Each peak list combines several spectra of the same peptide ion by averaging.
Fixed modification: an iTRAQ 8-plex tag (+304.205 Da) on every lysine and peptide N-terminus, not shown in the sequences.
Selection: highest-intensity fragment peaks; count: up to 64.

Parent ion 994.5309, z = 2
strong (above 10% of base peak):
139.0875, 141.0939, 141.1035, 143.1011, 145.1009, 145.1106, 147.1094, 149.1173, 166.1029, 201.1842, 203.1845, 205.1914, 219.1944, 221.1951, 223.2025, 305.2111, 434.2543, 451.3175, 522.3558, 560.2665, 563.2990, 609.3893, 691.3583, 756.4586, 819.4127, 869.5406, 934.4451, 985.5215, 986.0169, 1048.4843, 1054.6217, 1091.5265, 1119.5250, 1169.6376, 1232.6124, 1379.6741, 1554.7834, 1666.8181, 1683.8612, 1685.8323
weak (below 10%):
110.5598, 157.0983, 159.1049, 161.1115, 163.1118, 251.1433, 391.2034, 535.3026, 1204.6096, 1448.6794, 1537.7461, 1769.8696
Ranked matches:
- EEQQDNAIFSAK, 0.99
Protein match: 2,3-bisphosphoglycerate-independent phosphoglycerate mutase (gpmI, P37689) | Protein positions: 20-31 | Taxon: Escherichia coli | Order taken from the database: none
Identified fragments:
- 305.2111: intact tag
- 434.2543: b1
- 451.3175: y1
- 522.3558: y2
- 535.3026: a2
- 563.2990: b2
- 609.3893: y3
- 691.3583: b3
- 756.4586: y4
- 819.4127: b4
- 869.5406: y5
- 934.4451: b5
- 985.5215: precursor-H2O^2
- 986.0169: precursor-NH3^2
- 1048.4843: b6
- 1054.6217: y7
- 1091.5265: a7
- 1119.5250: b7
- 1169.6376: y8
- 1204.6096: a8
- 1232.6124: b8
- 1379.6741: b9
- 1537.7461: b11

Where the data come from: Sample source (organism): Escherichia coli. Fragmentation was carried out by HCD.